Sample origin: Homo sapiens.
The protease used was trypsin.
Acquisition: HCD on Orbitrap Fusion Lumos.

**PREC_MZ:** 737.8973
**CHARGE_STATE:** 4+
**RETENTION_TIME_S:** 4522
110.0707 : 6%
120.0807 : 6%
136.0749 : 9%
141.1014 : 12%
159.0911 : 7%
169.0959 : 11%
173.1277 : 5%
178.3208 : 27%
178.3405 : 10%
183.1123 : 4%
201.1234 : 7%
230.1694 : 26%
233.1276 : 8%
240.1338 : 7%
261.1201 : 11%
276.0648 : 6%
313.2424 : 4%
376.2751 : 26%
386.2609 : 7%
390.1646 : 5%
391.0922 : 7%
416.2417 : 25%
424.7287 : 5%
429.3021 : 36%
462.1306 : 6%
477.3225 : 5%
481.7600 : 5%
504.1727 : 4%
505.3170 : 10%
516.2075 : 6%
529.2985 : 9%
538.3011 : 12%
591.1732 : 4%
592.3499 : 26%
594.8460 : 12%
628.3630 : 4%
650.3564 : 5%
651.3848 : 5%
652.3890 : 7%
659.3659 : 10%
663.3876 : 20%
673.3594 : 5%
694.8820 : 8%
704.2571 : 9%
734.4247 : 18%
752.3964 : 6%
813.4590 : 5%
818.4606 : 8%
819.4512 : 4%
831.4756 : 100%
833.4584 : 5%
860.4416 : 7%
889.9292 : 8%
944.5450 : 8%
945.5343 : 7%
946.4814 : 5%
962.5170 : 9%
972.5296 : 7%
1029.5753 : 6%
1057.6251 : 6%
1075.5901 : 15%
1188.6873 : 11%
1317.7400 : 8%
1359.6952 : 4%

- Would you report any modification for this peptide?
  Affirmative: a TMT 6/10/11-plex tag on K2, carbamidomethylation on C13 and a TMT 6/10/11-plex tag on K23.

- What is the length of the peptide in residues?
  It has 23 residues.

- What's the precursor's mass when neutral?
  Evaluating 4 × (m/z − 1.00728) gives 2947.560 Da.

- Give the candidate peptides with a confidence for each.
  AK(tmt)PYEGSILEADC(cam)DILIPAASEK(tmt), 0.98

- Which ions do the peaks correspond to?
  136.0749 imm. Y | 141.1014 internal PA-CO | 169.0959 internal PA | 173.1277 internal SI-CO | 183.1123 internal SI-H2O | 201.1234 internal SI | 230.1694 tag ion | 240.1338 internal PAA | 276.0648 internal DC(cam) | 376.2751 y1 | 390.1646 internal PYE | 391.0922 internal DC(cam)D | 416.2417 y6++ | 429.3021 b2 | 462.1306 internal ADC(cam)D | 481.7600 b7++ | 504.1727 internal DC(cam)DI | 505.3170 y2 | 529.2985 b8-H2O++ | 538.3011 b8++ | 592.3499 y3 | 594.8460 b9++ | 650.3564 b10-H2O++ | 659.3659 b10++ | 663.3876 y4 | 694.8820 b11++ | 734.4247 y5 | 752.3964 b12++ | 813.4590 y6-H2O | 818.4606 b5 | 831.4756 y6 | 889.9292 b14++ | 962.5170 b7 | 1075.5901 b8 | 1188.6873 b9 | 1317.7400 b10

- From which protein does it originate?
  Glutamate dehydrogenase 1, mitochondrial (GLUD1, P00367), residues 364 to 386.

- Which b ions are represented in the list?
  b2, b5, b7, b8, b9, b10, b11, b12 and b14.

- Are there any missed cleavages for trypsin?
  There are none.

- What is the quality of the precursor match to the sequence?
  That is an error of -0.6 ppm, since the calculated m/z is 737.8977.